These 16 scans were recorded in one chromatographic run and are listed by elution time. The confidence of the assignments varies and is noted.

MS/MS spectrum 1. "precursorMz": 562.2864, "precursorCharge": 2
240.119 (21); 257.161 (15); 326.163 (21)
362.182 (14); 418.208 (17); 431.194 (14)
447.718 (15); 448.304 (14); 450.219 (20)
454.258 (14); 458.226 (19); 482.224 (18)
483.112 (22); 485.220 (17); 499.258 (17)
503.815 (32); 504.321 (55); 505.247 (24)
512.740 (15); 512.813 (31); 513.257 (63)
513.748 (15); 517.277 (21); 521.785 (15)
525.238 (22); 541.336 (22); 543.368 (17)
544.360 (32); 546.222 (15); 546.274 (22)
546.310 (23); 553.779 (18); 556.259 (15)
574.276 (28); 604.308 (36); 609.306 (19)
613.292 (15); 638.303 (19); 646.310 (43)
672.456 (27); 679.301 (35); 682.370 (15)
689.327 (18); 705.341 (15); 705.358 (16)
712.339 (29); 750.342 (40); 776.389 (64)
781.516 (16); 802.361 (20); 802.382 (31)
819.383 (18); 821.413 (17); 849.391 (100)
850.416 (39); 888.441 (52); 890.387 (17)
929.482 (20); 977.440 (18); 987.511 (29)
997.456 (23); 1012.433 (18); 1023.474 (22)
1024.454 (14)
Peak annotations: 929.482 (y8), 505.247 (b5), 679.301 (b6), 750.342 (b7), 849.391 (b8), 977.440 (b9), 257.161 (y2-H2O), 553.779 (precursor-NH3++)
Matches:
- HGPNVC[+71.0371]AVQK (confidence 0.65)
- other (confidence 0.35)

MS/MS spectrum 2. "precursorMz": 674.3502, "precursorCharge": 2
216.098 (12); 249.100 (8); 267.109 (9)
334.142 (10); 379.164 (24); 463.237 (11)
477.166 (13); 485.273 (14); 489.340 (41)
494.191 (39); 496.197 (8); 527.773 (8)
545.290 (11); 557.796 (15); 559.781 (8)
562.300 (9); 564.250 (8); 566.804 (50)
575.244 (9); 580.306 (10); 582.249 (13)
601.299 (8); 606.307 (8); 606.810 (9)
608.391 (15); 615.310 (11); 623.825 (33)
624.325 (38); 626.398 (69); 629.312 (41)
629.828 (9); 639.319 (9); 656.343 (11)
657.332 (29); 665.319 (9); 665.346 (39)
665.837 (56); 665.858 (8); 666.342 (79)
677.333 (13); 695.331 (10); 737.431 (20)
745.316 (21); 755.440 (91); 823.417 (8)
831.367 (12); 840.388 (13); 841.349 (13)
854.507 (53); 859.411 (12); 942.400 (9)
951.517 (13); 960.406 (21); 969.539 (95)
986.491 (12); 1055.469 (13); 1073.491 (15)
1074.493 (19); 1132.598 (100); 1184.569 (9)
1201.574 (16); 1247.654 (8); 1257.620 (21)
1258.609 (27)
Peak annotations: 489.340 (y4), 626.398 (y5), 755.440 (y6), 854.507 (y7), 969.539 (y8), 485.273 (y8++), 1132.598 (y9), 566.804 (y9++), 623.825 (y10++), 216.098 (b2), 379.164 (b3), 494.191 (b4), 960.406 (b8), 1073.491 (b9), 1201.574 (b10), 601.299 (b10++), 608.391 (y5-H2O), 737.431 (y6-H2O), 951.517 (y8-H2O), 557.796 (y9-H2O++), 615.310 (y10-NH3++), 477.166 (b4-NH3), 575.244 (b5-H2O), 841.349 (b7-H2O), 942.400 (b8-H2O), 1055.469 (b9-H2O), 1184.569 (b10-NH3), 665.346 (precursor-H2O++), 665.837 (precursor-NH3++), 249.100 (internal EH-H2O), 267.109 (internal EH), 624.325 (y10++ 13C), 666.342 (precursor-NH3++ 13C), 1074.493 (b9 13C)
Matches:
- TNYDVEHTIKK (confidence 0.99)

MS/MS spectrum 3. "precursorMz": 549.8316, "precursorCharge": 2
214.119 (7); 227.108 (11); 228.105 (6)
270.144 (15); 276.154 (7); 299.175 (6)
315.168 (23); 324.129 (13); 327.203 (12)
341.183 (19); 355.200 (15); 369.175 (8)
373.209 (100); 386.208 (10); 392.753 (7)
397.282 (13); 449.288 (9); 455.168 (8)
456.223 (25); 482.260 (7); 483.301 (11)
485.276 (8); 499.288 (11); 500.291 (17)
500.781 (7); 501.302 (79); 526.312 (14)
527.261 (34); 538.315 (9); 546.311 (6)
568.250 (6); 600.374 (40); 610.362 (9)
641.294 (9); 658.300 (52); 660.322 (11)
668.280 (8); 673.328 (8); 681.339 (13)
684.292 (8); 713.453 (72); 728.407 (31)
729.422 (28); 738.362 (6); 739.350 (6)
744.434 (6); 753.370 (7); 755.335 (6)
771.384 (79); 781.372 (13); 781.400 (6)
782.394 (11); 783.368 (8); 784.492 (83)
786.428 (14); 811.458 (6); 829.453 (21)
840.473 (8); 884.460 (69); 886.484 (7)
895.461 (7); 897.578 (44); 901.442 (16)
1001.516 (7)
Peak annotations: 276.154 (y2), 373.209 (y3), 501.302 (y4), 600.374 (y5), 713.453 (y6), 784.492 (y7), 392.753 (y7++), 897.578 (y8), 449.288 (y8++), 315.168 (b3), 386.208 (b4), 499.288 (b5), 355.200 (y3-H2O), 483.301 (y4-H2O), 369.175 (b4-NH3), 482.260 (b5-NH3), 397.282 (internal LALV)
Matches:
- SNLALVKPEK (confidence 0.99)

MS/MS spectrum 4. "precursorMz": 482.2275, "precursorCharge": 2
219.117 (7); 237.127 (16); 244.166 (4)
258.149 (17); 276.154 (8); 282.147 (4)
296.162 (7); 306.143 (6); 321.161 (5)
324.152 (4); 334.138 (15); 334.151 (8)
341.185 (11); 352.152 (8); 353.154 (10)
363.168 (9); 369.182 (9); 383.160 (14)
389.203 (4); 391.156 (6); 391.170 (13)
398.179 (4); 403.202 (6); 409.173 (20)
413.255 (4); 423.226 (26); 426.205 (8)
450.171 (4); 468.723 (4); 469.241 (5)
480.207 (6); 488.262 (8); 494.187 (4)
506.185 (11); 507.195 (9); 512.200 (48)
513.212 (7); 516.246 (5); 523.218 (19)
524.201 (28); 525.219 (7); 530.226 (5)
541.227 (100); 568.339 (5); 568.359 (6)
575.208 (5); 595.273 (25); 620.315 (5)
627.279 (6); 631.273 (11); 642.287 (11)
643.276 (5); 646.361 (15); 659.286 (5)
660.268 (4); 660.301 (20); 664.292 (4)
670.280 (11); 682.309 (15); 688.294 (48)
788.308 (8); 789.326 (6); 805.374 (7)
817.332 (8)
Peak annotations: 276.154 (y2), 423.226 (y3), 595.273 (y5), 682.309 (y6), 282.147 (b3), 369.182 (b4), 426.205 (b5), 541.227 (b6), 688.294 (b7), 817.332 (b8), 258.149 (y2-H2O), 664.292 (y6-H2O), 523.218 (b6-H2O), 670.280 (b7-H2O), 341.185 (a4), 660.301 (a7)
Matches:
- GE[-18.0106]LSGDFEK (confidence 0.85)
- other (confidence 0.15)

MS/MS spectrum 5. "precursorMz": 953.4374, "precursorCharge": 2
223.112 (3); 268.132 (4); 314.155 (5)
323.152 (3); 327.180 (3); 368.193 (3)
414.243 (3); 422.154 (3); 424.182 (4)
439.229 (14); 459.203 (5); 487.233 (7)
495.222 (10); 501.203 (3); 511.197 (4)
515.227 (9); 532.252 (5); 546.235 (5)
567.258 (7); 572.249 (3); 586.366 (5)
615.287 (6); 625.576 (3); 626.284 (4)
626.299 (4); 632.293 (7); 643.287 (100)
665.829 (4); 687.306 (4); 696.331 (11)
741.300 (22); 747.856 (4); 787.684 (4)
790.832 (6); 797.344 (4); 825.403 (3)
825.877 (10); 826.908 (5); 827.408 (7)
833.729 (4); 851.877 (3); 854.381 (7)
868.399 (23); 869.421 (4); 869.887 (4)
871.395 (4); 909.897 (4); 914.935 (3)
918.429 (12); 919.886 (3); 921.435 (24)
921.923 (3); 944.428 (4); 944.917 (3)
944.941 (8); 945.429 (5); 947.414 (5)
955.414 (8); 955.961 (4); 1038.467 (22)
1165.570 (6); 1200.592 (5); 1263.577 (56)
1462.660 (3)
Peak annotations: 567.258 (y5), 741.300 (y6), 854.381 (y7), 1038.467 (y9), 1263.577 (y11), 632.293 (y11++), 696.331 (y12++), 825.877 (y15++), 515.227 (b6), 643.287 (b7), 868.399 (b9), 1165.570 (b12), 687.306 (y12-H2O++), 487.233 (a6), 615.287 (a7), 921.435 (precursor-CH4SO++), 944.428 (precursor-H2O++), 944.917 (precursor-NH3++), 572.249 (internal PSAGMQ)
Matches:
- APSAGMQPQPSLC[+71.0371]SSAM[+15.9949]R (confidence 0.85)
- other (confidence 0.15)

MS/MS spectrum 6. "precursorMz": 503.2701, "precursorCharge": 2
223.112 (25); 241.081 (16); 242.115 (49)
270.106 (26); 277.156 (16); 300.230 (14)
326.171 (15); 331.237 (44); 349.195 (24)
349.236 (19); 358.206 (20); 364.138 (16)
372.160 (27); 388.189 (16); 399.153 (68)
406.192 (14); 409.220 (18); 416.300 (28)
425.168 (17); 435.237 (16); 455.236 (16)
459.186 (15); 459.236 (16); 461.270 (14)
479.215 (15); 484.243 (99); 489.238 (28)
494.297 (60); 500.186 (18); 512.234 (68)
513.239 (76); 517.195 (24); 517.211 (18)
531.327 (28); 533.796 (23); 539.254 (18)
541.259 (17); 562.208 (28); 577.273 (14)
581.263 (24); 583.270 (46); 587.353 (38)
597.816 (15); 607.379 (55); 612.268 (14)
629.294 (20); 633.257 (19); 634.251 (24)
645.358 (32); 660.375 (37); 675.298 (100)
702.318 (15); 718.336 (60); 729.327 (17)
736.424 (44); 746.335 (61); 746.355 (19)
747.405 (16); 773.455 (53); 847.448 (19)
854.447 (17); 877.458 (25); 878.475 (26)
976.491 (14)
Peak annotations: 331.237 (y3), 494.297 (y4), 607.379 (y5), 736.424 (y6), 270.106 (b3), 399.153 (b4), 512.234 (b5), 675.298 (b6), 746.335 (b7), 847.448 (y7-H2O), 242.115 (a3), 484.243 (a5), 718.336 (a7)
Matches:
- GT[-18.0106]EELYAIK (confidence 0.50)
- GTE[-18.0106]ELYAIK (confidence 0.40)
Localization is not certain.

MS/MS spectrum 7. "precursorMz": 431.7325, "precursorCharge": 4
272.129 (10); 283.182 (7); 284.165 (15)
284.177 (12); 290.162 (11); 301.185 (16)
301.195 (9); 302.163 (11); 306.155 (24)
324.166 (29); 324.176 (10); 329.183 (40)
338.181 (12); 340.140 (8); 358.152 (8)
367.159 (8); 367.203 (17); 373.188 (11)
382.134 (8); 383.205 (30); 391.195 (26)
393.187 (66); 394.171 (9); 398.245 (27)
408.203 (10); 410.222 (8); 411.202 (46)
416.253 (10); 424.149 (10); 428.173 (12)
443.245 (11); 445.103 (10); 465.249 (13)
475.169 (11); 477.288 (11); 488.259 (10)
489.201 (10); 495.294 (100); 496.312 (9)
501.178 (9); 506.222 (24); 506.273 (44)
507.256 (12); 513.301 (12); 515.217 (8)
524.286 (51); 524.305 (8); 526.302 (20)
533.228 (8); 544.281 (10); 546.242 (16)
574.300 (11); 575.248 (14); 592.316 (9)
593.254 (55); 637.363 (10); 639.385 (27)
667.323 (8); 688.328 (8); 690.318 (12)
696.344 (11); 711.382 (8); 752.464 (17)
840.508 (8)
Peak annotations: no assignments
Matches: no reliable match

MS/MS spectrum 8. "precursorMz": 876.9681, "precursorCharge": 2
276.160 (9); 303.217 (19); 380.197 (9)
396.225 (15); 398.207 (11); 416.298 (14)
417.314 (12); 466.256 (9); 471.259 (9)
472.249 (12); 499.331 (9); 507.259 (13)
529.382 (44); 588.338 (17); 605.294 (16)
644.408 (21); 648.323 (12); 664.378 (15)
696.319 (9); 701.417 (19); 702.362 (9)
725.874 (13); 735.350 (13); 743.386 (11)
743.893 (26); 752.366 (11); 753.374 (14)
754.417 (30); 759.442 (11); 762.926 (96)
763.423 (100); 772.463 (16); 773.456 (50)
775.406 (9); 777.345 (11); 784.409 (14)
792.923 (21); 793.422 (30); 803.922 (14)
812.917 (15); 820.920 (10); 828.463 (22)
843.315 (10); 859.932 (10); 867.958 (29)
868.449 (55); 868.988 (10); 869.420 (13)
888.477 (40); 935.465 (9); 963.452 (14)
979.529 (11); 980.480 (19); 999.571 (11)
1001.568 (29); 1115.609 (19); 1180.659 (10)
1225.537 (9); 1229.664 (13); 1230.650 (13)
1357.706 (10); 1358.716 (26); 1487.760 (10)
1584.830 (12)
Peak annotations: 303.217 (y2), 416.298 (y3), 529.382 (y4), 644.408 (y5), 773.456 (y6), 888.477 (y7), 1001.568 (y8), 1115.609 (y9), 1229.664 (y10), 1357.706 (y11), 743.386 (y12++), 1584.830 (y13), 792.923 (y13++), 396.225 (b4), 752.366 (b7), 980.480 (b9), 803.922 (b14++), 784.409 (y13-NH3++), 507.259 (b5-NH3), 735.350 (b7-NH3), 963.452 (b9-NH3), 867.958 (precursor-H2O++), 868.449 (precursor-NH3++), 793.422 (y13++ 13C)
Matches:
- PAVQQNNLDEDLIRK (confidence 0.99)

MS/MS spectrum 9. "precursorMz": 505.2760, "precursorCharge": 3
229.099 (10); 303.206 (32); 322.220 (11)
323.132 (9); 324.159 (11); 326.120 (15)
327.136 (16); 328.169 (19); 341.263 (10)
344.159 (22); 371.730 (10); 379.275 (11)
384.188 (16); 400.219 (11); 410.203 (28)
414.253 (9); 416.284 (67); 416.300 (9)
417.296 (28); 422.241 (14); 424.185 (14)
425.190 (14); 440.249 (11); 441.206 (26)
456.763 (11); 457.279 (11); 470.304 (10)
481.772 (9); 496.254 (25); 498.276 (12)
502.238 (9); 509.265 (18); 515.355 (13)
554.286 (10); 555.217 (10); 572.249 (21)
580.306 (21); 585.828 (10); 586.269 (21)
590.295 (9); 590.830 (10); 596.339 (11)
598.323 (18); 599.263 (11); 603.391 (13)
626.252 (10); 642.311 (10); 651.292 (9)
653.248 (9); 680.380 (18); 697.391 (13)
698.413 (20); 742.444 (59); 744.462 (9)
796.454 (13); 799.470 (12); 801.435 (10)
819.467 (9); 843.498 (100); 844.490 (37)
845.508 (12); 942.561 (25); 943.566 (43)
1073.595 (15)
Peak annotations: 303.206 (y3), 416.284 (y4), 515.355 (y5), 742.444 (y8), 371.730 (y8++), 843.498 (y9), 942.561 (y10), 1073.595 (y11), 585.828 (y12++), 344.159 (b3), 441.206 (b4), 572.249 (b5), 327.136 (b3-NH3), 424.185 (b4-NH3), 555.217 (b5-NH3), 328.169 (internal PMV)
Matches:
- TQNPMVTGT[-18.0106]SVLGVK (confidence 0.50)
- TQNPMVTGTS[-18.0106]VLGVK (confidence 0.40)
Localization is not certain.

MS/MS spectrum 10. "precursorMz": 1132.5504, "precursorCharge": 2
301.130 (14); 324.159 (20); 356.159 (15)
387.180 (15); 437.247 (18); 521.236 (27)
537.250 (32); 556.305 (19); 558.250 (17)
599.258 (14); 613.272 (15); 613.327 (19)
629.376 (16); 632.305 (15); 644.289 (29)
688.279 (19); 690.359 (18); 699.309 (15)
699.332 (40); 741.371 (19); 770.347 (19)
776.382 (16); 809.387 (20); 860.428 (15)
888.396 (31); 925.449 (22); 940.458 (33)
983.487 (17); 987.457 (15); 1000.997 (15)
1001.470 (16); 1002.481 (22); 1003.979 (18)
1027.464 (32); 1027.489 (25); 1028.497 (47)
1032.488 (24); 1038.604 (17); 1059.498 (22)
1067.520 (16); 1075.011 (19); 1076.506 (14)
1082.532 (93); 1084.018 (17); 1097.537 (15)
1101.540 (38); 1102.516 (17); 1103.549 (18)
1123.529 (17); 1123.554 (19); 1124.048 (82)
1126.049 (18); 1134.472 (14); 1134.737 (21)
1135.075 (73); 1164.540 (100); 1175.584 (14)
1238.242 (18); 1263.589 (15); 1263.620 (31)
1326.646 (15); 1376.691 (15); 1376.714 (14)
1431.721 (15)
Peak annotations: 699.309 (y5), 770.347 (y6), 940.458 (y8), 1027.489 (y9), 1164.540 (y10), 1263.620 (y11), 632.305 (y11++), 1376.691 (y12), 860.428 (y14++), 1003.979 (y17++), 1032.488 (y18++), 888.396 (b8), 1001.470 (b9), 983.487 (b9-H2O), 1082.532 (b10-H2O), 1123.554 (precursor-H2O++), 1124.048 (precursor-NH3++)
Matches:
- ISGASEK[+100.0160]DIVHSGLAYTMER (confidence 0.85)
- other (confidence 0.15)

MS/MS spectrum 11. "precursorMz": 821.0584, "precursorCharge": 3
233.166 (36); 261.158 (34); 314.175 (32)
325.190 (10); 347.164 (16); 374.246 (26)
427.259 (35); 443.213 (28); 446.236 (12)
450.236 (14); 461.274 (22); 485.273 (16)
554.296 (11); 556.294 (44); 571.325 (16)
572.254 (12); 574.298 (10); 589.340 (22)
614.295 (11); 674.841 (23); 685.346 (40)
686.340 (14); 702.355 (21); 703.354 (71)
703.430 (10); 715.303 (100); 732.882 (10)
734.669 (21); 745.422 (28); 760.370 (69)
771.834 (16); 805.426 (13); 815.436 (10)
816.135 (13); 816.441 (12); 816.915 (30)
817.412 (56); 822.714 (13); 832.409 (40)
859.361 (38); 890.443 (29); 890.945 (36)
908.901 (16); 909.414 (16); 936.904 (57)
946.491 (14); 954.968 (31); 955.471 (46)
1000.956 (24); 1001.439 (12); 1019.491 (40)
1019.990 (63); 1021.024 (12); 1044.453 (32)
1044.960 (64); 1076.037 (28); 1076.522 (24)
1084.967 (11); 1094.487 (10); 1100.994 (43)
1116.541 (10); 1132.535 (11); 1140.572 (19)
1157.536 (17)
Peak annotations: 347.164 (y3), 715.303 (y12++), 771.834 (y13++), 936.904 (y16++), 1000.956 (y17++), 1044.453 (y18++), 1100.994 (y19++), 1157.536 (y20++), 261.158 (b2), 374.246 (b3), 461.274 (b4), 589.340 (b5), 745.422 (b7), 571.325 (b5-H2O), 233.166 (a2), 1044.960 (y18++ 13C)
Matches:
- FLLSQGVC[+71.0371]IPVQDC[+71.0371]GC[+71.0371]THN[+0.9840]GR (confidence 0.85)
- other (confidence 0.15)

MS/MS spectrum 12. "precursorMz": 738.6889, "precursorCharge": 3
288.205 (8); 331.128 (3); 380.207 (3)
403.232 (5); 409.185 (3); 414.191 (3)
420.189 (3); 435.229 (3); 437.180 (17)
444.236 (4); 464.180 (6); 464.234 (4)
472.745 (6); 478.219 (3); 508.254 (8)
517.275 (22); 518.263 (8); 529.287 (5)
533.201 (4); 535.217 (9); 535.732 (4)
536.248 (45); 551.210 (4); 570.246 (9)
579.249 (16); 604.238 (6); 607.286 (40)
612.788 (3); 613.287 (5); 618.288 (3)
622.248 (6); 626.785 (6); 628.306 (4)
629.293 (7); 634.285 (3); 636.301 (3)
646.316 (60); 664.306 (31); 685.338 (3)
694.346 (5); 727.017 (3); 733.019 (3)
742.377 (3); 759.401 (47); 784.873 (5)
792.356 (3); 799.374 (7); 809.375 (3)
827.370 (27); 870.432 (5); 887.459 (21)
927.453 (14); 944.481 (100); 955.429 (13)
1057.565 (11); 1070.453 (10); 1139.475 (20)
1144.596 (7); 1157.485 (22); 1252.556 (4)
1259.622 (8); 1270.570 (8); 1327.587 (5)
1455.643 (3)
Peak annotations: no assignments
Matches: not identified

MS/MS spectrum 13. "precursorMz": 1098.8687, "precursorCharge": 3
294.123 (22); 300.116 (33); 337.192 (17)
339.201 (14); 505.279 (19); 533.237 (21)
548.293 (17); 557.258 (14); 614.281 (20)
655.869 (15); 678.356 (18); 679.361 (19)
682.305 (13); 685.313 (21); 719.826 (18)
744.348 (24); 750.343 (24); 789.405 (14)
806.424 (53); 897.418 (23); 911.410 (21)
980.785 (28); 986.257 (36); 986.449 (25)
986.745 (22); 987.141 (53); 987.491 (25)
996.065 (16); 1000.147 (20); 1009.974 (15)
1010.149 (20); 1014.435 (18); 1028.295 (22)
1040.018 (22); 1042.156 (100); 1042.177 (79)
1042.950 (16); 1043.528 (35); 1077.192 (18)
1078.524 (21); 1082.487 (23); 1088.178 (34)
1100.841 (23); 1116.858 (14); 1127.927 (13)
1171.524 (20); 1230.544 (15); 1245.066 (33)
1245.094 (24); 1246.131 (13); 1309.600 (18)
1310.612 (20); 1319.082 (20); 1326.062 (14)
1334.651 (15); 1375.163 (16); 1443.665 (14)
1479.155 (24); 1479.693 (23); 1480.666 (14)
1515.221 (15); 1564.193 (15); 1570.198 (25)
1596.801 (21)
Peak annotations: 557.258 (y9++), 614.281 (y10++), 744.348 (y12++), 1082.487 (y17++), 1245.094 (y20++), 1042.156 (y26+++), 339.201 (b4), 678.356 (b7), 806.424 (b8)
Matches:
- AVPAPNQQPEVFC[+71.0371]NQIFINNEWHDAVSR (confidence 0.55)
- other (confidence 0.45)

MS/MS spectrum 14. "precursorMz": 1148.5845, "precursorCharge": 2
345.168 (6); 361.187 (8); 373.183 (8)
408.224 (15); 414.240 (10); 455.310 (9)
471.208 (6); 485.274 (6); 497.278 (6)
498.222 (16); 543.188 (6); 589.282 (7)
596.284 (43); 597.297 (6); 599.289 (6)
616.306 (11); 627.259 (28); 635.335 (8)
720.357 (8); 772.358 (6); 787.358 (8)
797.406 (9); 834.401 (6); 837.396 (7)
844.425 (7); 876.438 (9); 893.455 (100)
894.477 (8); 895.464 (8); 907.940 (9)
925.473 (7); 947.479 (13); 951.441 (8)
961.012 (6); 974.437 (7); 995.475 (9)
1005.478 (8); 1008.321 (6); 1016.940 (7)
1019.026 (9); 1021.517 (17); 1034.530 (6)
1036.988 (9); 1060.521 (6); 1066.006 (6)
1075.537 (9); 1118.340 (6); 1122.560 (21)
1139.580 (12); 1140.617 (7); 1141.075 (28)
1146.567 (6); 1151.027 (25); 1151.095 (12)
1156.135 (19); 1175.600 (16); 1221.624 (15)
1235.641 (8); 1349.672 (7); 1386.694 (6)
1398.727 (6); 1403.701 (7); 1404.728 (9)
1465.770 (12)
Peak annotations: 408.224 (y3), 596.284 (y5), 893.455 (y8), 1021.517 (y9), 1122.560 (y10), 1221.624 (y11), 1349.672 (y12), 961.012 (y18++), 1034.530 (y19++), 720.357 (b7), 834.401 (b8), 947.479 (b9), 1075.537 (b10), 1403.701 (b13), 876.438 (y8-NH3), 1386.694 (b13-NH3), 1139.580 (precursor-H2O++)
Matches:
- LDFGSLSNLQVTQPTVGMNFK (confidence 0.99)

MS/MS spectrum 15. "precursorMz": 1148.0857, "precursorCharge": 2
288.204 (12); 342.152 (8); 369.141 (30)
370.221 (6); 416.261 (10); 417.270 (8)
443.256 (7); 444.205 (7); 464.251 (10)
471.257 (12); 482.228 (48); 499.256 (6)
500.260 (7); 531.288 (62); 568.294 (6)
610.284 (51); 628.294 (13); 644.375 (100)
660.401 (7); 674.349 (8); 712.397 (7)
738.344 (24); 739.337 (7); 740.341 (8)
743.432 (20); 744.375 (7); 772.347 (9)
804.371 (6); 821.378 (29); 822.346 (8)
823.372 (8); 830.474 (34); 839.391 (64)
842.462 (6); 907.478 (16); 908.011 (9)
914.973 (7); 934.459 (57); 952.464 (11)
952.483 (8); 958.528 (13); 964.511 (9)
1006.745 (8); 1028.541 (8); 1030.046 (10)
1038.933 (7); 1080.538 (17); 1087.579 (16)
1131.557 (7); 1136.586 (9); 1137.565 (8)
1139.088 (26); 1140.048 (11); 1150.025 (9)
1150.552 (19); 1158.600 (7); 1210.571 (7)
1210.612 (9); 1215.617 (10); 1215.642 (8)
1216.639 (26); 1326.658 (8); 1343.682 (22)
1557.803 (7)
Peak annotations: 288.204 (y2), 416.261 (y3), 531.288 (y4), 644.375 (y5), 743.432 (y6), 830.474 (y7), 958.528 (y8), 1087.579 (y9), 1215.642 (y10), 1343.682 (y11), 1557.803 (y13), 907.478 (y15++), 1028.541 (y17++), 369.141 (b3), 482.228 (b4), 610.284 (b5), 738.344 (b6), 839.391 (b7), 952.483 (b8), 1080.538 (b9), 1326.658 (y11-NH3), 821.378 (b7-H2O), 934.459 (b8-H2O), 1139.088 (precursor-H2O++), 471.257 (internal LQQT), 499.256 (internal QELQ)
Matches:
- [-18.0106]-EQELQQTLQQEQSVLDQLR (confidence 0.75)
- other (confidence 0.25)

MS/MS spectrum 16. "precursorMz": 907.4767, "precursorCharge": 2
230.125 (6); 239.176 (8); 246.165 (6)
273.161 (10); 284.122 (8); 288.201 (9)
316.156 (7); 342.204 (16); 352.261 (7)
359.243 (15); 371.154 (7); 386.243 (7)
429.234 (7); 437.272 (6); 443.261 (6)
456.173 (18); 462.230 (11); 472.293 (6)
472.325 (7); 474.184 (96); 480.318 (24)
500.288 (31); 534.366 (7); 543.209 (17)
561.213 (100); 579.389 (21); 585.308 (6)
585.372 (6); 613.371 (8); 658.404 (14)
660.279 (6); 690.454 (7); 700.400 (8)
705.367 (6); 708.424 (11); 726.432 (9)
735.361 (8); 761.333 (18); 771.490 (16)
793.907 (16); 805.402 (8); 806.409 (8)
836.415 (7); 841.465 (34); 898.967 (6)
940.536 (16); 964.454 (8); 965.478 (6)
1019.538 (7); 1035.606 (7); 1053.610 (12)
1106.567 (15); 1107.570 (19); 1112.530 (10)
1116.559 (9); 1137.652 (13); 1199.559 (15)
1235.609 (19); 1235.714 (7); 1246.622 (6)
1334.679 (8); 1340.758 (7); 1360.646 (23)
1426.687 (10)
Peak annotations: 474.184 (y5), 561.213 (y6), 660.279 (y7), 761.333 (y8), 726.432 (b7), 841.465 (b8), 940.536 (b9), 1053.610 (b10), 1340.758 (b13), 456.173 (y5-H2O), 543.209 (y6-H2O), 1199.559 (y12-H2O), 579.389 (b6-H2O), 708.424 (b7-H2O), 1035.606 (b10-H2O), 1235.714 (b12-H2O), 898.967 (precursor-NH3++), 284.122 (internal PAD), 371.154 (internal SPAD), 429.234 (internal DVLT)
Matches:
- VLLSLAEDVLTVSPADGD (confidence 0.90)

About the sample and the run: Sample species: Homo sapiens. Conditions of this sample: material: cerebral cortex; clinical group: Alzheimer disease; extract: sarkosyl-insoluble fraction. Proteins were digested with trypsin. The mass spectrometer was timsTOF Pro.